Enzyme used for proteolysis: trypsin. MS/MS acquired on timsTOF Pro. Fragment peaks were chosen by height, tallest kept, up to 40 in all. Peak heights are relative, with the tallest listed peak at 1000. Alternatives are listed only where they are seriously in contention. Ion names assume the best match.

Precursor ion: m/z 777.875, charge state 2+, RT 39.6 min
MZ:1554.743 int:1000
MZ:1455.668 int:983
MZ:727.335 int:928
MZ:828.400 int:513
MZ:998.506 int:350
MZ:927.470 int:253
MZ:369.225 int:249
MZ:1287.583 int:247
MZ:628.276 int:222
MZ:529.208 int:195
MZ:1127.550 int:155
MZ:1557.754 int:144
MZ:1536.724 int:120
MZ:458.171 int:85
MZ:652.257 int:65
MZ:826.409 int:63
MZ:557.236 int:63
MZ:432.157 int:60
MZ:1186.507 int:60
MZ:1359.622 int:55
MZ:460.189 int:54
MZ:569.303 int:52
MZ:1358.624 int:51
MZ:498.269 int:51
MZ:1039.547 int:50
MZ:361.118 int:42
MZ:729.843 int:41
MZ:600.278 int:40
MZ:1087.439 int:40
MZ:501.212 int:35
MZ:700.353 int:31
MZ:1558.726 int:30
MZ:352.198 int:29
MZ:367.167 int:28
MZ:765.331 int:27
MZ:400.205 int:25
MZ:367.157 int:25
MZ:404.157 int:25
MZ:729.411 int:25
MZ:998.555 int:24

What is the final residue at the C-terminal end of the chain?
R = arginine.

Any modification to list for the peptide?
Yes, list carbamidomethylation on C4 and carbamidomethylation on C9.

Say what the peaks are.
{"y3-17": 352.20, "int AC(+57.02)E": 361.12, "y3": 369.23, "int AC(+57.02)EA": 432.16, "int PAC(+57.02)E": 458.17, "y4": 498.27, "int PAC(+57.02)EA": 529.21, "b5": 557.24, "y5": 569.30, "a6": 600.28, "b6": 628.28, "b7": 727.34, "b8": 826.41, "y7": 828.40, "y8": 927.47, "y9": 998.51, "y10": 1127.55, "b11": 1186.51, "y11": 1287.58, "y12": 1358.62, "y12 13C": 1359.62, "y13": 1455.67, "prec": 1554.74}

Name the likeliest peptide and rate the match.
VPAC(+57.02)EAVVC(+57.02)AEPPR (99%)

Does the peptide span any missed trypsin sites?
No, none.

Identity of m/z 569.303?
The peak at m/z 569.303 is y5: the last 5 residues (AEPPR), charge 1+.